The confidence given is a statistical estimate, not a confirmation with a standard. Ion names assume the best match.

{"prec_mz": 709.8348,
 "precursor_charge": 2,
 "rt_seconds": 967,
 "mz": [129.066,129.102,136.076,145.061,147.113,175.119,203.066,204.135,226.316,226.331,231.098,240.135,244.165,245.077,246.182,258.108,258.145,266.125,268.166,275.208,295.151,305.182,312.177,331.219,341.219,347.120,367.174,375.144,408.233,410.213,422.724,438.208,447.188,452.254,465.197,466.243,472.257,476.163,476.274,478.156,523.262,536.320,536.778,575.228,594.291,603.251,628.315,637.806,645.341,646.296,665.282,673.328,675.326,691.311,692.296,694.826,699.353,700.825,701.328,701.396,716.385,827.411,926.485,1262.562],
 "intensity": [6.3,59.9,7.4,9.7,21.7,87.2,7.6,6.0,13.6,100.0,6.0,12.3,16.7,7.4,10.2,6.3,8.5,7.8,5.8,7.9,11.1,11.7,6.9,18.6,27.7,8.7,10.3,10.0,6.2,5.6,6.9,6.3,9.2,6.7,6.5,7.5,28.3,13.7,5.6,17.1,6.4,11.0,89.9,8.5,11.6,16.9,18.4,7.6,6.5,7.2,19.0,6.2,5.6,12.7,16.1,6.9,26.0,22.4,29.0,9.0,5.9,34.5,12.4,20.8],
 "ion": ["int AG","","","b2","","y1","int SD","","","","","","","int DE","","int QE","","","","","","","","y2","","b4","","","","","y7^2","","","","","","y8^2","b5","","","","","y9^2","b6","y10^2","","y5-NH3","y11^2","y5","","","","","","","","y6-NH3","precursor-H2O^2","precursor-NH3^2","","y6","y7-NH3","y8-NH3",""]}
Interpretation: SGSDEVQAGQERR [99%]
PTMs: none
Chemical formula: C54H91N21O24
Organism: Rattus norvegicus

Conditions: Organism of origin: Rattus norvegicus. Sample details: strain: Brown Norway; material: visual cortex; treatment: orchiectomy. Protease for the digest: trypsin. Which instrument? Orbitrap Exploris 480.